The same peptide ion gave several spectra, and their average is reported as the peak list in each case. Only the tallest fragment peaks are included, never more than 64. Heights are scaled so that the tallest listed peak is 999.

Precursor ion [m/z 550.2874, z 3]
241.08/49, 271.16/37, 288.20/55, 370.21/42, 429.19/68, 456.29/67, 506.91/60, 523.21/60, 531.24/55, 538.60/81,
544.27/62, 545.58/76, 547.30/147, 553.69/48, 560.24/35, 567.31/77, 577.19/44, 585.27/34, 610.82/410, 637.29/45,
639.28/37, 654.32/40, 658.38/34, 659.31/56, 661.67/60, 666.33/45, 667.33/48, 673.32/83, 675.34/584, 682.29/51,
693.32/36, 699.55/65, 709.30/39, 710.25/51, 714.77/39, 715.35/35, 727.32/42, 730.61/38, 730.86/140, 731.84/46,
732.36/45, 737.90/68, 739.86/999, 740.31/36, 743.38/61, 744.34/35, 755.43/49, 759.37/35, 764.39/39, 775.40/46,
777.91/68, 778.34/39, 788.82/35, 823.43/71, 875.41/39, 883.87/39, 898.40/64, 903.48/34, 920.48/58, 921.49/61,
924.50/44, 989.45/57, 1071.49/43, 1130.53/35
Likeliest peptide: GLEESGRPYLC(cam)VIR
Match confidence: confident
Formula: C71H117N21O22S
Explained intensity: 51%
Backbone bonds with an ion: 8 of 13
Order not shown by the fragments: G1-L2, G6-R7, L10-V12, I13-R14
Peak labels: 288.20 y2 | 823.43 y6 | 920.48 y7 | 567.31 y9(2+) | 610.82 y10(2+) | 675.34 y11(2+) | 739.86 y12(2+) | 429.19 b4 | 989.45 b9 | 666.33 y11-18(2+) | 730.86 y12-18(2+) | 544.27 parent-18(3+) | 921.49 y7 13C

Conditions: In terms of species, the sample is from Zea mays. Fragmentation = CID.